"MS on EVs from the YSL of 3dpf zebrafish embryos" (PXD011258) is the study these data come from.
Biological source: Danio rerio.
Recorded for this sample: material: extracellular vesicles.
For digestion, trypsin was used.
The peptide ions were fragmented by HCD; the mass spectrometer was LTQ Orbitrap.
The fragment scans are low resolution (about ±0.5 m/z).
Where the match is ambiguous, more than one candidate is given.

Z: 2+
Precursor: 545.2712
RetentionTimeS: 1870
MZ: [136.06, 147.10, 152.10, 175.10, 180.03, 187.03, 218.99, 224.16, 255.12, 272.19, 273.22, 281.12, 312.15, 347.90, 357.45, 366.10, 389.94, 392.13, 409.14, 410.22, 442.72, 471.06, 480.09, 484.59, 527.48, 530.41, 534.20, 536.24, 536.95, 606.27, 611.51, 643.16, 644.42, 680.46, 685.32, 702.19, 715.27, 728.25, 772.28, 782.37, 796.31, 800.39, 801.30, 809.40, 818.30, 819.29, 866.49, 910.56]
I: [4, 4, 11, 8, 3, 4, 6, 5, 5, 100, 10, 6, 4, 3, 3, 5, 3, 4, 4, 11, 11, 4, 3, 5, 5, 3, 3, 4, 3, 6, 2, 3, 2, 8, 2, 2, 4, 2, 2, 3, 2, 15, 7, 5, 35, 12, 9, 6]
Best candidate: [Acetyl]-HTEPVPDPR
Estimated probability: 0.80
Next best: something unlisted, probability 0.20
Fragment annotation:
175.10,y(1) +R
272.19,y(2) +P
680.46,y(6)
809.40,y(7) +E
910.56,y(8) +T
180.03,b(1) +[Acetyl]-H
281.12,b(2) +T
410.22,b(3) +E
606.27,b(5) +PV
818.30,b(7) +PD
255.12,y(2)-NH3
392.13,b(3)-H2O
685.32,b(6)-H2O
800.39,b(7)-H2O
152.10,a(1)
536.24,prec-H2O++
801.30,b(7)-H2O 13C
819.29,b(7) 13C